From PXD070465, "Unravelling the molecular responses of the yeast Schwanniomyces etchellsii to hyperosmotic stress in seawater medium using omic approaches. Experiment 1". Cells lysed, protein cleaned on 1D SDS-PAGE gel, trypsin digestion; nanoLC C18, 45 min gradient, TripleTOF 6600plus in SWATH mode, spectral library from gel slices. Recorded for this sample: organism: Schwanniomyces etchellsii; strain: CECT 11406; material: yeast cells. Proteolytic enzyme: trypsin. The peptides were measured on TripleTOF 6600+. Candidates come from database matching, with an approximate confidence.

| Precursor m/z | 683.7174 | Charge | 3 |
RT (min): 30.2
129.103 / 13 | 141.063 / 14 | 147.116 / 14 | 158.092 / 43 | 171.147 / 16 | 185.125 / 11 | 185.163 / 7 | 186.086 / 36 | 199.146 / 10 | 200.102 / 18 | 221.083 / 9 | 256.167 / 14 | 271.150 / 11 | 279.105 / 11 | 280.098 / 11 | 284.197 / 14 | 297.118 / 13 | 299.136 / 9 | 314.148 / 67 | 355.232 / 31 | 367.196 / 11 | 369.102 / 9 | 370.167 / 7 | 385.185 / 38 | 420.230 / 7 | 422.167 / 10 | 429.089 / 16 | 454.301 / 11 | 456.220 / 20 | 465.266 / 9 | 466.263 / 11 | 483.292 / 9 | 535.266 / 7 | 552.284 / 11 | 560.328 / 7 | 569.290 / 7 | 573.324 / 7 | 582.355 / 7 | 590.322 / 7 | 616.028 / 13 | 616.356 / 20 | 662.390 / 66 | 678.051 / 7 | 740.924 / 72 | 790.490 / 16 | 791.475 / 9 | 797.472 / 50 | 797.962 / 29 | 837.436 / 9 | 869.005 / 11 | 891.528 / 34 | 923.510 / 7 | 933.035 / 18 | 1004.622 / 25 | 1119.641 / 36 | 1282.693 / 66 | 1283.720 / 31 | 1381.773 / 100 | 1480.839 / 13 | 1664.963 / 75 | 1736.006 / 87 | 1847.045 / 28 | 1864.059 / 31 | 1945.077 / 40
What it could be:
* NAQAALVVYDITKPASFIK (75%)
* NAQAAIVVYDITKPASFIK (20%)
Identified fragments for the leading candidate: 129.103 is y1-H2O; 158.092 is a2; 186.086 is b2; 200.102 is int(AQ); 256.167 is int(AAL); 284.197 is int(ALV); 297.118 is b3-NH3; 314.148 is b3; 355.232 is int(AALV); 385.185 is b4; 456.220 is b5; 552.284 is b6-NH3; 560.328 is y10++; 662.390 is y6; 678.051 is prec-NH3+++; 740.924 is y13++; 790.490 is y7; 797.472 is y14++; 891.528 is y8; 923.510 is y17-H2O++; 1004.622 is y9; 1119.641 is y10; 1282.693 is y11; 1381.773 is y12; 1480.839 is y13; 1664.963 is y15; 1736.006 is y16; 1847.045 is y17-NH3; 1864.059 is y17